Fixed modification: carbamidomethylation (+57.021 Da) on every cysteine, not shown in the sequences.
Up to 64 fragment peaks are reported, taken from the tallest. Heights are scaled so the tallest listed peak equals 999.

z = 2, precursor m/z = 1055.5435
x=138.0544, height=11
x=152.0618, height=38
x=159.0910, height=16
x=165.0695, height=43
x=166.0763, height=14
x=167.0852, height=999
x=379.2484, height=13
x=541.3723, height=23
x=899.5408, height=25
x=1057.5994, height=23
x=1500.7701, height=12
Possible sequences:
#1 GPGWDPVTGWGTPNFPALLK, uncertain
Assignments:
mz,ion
541.37,y5+
899.54,y8+
1057.60,y10+
159.09,imm(W)

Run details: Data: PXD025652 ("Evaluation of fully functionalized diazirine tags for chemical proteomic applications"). The sample comes from Homo sapiens. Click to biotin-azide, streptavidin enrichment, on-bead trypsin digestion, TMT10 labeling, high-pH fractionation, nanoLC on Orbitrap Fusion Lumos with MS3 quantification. The digesting enzyme was trypsin. MS/MS on Orbitrap Fusion Lumos, fragmentation by HCD.